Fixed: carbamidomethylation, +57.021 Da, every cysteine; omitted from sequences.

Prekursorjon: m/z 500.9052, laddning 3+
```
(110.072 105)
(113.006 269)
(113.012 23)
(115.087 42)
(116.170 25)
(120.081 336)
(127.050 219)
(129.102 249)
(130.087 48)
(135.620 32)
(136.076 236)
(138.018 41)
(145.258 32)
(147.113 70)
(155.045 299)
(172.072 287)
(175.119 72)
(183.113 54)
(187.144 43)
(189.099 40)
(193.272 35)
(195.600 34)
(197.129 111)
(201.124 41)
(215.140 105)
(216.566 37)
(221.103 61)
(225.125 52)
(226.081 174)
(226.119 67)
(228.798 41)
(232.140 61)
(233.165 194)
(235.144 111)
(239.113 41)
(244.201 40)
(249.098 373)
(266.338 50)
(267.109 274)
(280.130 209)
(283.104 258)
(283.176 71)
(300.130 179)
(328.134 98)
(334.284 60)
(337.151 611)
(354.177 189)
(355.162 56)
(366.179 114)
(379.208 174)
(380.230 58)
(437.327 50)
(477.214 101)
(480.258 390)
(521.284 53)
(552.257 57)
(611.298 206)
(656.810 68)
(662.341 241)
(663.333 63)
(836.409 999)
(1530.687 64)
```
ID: GNQVEHPQMTFGR (99%)
Modified residues: none; Precursor error: -0.1 ppm; Explained intensity: 40%; Bond coverage: 8 of 12; Protein: Protein SSX5 (SSX5, O60225); Location: 91-103; Precursor neutral mass: 1499.694 Da
Assigned peaks:
110.072  Imm-H
120.081  Imm-F
155.045  b2-NH3
172.072  b2
175.119  y1
232.140  y2
283.104  b3-NH3
300.130  b3
366.179  int VEH
379.208  y3
480.258  y4
611.298  y5
656.810  y11-NH3++
836.409  y7

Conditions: The sample was prepared from Homo sapiens. Enzyme: trypsin. Fragmentation = HCD.